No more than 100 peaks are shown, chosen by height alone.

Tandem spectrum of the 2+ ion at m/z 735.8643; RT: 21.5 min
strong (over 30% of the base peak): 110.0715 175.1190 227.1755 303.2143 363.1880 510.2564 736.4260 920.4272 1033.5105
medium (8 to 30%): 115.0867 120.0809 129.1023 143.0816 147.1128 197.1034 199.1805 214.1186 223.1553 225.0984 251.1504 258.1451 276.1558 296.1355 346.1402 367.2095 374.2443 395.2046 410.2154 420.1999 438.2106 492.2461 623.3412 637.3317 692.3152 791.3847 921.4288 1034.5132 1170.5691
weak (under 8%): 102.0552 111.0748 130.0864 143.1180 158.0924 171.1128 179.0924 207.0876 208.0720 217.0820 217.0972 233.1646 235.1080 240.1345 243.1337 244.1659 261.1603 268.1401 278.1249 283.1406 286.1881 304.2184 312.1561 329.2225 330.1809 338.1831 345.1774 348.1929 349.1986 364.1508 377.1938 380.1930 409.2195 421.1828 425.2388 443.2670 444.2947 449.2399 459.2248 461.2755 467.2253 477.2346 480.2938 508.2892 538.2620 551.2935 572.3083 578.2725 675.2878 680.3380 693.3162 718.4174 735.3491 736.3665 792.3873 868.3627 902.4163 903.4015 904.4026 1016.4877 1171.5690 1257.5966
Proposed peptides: {"[+43.0058]-VASHLEVNC[+57.0215]DKR": "high"}
Formula: C59H99N21O21S
Precursor error: +6.5 ppm
Bonds covered: 10 of 11
Residues whose order the peaks leave open: C9-D10
Assigned peaks:
* 303.2143 = y2
* 110.0715 = imm(H)
* 920.4272 = y7
* 1033.5105 = y8
* 175.1190 = y1
* 225.0984 = internal SH
* 791.3847 = y6
* 143.0816 = b1
* 1034.5132 = y8 iso1
* 214.1186 = b2
* 921.4288 = y7 iso1
* 115.0867 = a1
* 692.3152 = y5
* 438.2106 = b4
* 251.1504 = internal HL
* 197.1034 = internal SH-28
* 420.1999 = b4-18
* 296.1355 = internal ASH
* 223.1553 = internal HL-28
* 1170.5691 = y9
* 410.2154 = a4
* 338.1831 = internal SHL
* 304.2184 = y2 iso1
* 792.3873 = y6 iso1
* 902.4163 = y7-18
* 278.1249 = internal ASH-18
* 680.3380 = b6
* 409.2195 = internal ASHL
* 578.2725 = y4
* 1171.5690 = y9 iso1
* 467.2253 = internal SHLE
* 675.2878 = y5-17
* 286.1881 = y2-17
* 1257.5966 = y10
* 551.2935 = b5
* 903.4015 = y7-17
* 111.0748 = imm(H) iso1
* 207.0876 = internal SH-18
* 693.3162 = y5 iso1
* 380.1930 = internal HLE
* 243.1337 = internal LE
* 283.1406 = b3-18
* 904.4026 = y7-17 iso1
* 1016.4877 = y8-17
* 102.0552 = imm(E)
* 158.0924 = y1-17

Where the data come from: Organism: Homo sapiens. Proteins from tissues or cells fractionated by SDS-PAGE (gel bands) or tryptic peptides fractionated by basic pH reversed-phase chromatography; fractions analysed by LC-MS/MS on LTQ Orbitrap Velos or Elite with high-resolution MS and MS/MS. Recorded for this sample: clinical group: histologically normal; time: adult; material: platelets; extract: basic reversed-phase peptide fractionation; method: basic reversed-phase fractionation, LTQ Orbitrap Velos; fraction: 18. Proteins were digested with trypsin. MS2 fragmentation method: HCD.